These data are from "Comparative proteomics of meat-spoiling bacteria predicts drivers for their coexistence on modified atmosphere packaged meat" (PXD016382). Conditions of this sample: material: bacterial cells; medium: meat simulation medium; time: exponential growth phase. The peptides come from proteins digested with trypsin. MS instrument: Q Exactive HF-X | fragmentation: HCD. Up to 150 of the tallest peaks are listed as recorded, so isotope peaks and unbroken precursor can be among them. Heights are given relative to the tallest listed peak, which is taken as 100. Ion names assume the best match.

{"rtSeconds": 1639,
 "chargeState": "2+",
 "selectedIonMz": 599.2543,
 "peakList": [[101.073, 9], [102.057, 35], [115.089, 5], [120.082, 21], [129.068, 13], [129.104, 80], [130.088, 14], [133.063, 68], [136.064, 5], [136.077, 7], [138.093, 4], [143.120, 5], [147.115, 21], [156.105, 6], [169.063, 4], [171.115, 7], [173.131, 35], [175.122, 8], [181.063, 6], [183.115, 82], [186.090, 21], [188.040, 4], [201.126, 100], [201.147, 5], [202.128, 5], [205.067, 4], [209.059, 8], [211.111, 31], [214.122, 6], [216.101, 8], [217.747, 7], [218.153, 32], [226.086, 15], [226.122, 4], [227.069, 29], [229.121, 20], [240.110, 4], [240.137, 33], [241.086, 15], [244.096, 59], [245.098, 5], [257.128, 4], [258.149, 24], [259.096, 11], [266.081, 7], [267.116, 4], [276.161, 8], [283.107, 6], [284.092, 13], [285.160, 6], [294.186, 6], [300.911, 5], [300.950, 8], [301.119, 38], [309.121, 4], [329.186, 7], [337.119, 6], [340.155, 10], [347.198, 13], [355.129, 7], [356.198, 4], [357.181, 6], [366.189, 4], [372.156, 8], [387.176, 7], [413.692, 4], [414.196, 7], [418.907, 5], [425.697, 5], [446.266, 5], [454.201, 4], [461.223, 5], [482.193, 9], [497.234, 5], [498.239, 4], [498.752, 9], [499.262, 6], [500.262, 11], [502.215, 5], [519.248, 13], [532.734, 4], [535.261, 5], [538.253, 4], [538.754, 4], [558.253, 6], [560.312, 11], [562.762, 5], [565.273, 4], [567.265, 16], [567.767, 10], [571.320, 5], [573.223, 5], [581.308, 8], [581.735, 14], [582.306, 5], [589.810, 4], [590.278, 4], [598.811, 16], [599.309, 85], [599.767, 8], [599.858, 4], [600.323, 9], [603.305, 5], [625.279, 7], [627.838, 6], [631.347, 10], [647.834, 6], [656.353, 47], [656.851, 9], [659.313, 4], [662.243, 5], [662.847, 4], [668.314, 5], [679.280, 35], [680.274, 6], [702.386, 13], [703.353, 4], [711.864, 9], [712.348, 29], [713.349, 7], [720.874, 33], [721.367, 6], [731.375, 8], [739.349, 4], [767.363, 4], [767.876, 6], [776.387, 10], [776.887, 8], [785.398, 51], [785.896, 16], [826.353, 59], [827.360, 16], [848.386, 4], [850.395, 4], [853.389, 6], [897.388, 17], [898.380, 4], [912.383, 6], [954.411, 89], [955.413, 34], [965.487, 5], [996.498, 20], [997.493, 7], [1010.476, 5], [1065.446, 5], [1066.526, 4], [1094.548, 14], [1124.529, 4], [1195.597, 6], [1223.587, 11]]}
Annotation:
101.073  immonium Q
102.057  immonium E
120.082  immonium F
129.104  y1-H2O
130.088  y1-NH3
147.115  y1
216.101  a2
226.086  b2-H2O
227.069  b2-NH3
244.096  b2
245.098  b2 isotope
257.128  int(QGA)
258.149  y2-H2O
276.161  y2
283.107  b3-H2O
284.092  b3-NH3
301.119  b3
355.129  b4-NH3
372.156  b4
519.248  y4
532.734  y9-H2O^2+
679.280  y5
826.353  y6
827.360  y6 isotope
897.388  y7
954.411  y8
955.413  y8 isotope
1065.446  y9-NH3
Best candidate: DQGAFC[Carbamidomethyl]NEEK, probability 0.99
Theoretical neutral mass: 1196.4768 Da
Precursor error: +14.4 ppm
Intensity explained: 33%
Cleavages seen: 7 of 9
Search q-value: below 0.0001
From protein: Inositol monophosphatase (CKN69_11220, A0A7Z8CXJ4)
Species: Carnobacterium divergens
Residues the ladder does not order: D1-Q2, N7-E8